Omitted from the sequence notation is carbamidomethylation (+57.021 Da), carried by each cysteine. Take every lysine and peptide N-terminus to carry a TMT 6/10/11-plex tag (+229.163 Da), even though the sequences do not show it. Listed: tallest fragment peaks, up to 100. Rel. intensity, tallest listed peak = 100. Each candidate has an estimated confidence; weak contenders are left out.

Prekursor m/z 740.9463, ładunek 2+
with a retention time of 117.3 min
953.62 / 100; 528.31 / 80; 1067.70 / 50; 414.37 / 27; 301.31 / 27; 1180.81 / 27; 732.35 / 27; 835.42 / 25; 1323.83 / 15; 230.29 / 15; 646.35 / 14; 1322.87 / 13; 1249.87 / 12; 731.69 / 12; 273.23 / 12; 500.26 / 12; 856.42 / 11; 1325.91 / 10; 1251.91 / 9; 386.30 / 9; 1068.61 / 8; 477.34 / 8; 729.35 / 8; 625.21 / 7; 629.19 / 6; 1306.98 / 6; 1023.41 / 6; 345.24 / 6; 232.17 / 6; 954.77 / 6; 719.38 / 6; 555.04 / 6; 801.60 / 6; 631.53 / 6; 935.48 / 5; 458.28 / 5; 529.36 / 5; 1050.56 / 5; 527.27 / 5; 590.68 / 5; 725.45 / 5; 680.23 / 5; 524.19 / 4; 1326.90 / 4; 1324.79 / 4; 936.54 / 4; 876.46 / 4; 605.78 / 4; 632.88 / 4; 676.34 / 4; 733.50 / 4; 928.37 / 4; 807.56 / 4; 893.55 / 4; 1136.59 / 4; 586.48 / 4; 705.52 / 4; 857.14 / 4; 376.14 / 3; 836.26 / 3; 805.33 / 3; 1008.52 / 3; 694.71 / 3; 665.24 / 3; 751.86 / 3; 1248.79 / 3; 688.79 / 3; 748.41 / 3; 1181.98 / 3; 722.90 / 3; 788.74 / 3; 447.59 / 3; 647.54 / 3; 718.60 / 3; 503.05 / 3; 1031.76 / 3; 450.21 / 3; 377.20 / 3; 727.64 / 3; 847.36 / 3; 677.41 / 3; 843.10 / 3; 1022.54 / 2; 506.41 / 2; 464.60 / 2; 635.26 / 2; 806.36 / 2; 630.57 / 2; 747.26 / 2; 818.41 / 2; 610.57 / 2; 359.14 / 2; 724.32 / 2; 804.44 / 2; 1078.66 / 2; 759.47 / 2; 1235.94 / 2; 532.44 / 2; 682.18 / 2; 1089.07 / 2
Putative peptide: AINPPLPVGFAR, 99%
Modifications: only the fixed ones | Mass error: +1.1 ppm | Cleavages seen: 7 of 11 | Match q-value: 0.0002 | Protein: EXPERA domain-containing protein (PAPYR_5629, A0ABQ8UPM5)
Ions assigned: a1 = 273.23, b1 = 301.31, a2 = 386.30, b2 = 414.37, y4 = 450.21, a3 = 500.26, b3 = 528.31, b3 iso1 = 529.36, y6 = 646.35, y6 iso1 = 647.54, b5-17 = 705.52, p-18^2 = 731.69, y7 = 759.47, b6 = 835.42, b6 iso1 = 836.26, y8 = 856.42, y9 = 953.62, y9 iso1 = 954.77, b8 = 1031.76, y10-17 = 1050.56, y10 = 1067.70, y10 iso1 = 1068.61, y11 = 1180.81, y11 iso1 = 1181.98

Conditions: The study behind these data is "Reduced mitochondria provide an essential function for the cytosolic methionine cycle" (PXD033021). Sample origin: Paratrimastix pyriformis. The sample: material: cells; tmt channels: differential centrifugation subcellular fractions (LOPIT). The protease here was trypsin. Instrument: Orbitrap Fusion; fragmentation: CID. Fragment tolerance: 0.5 m/z.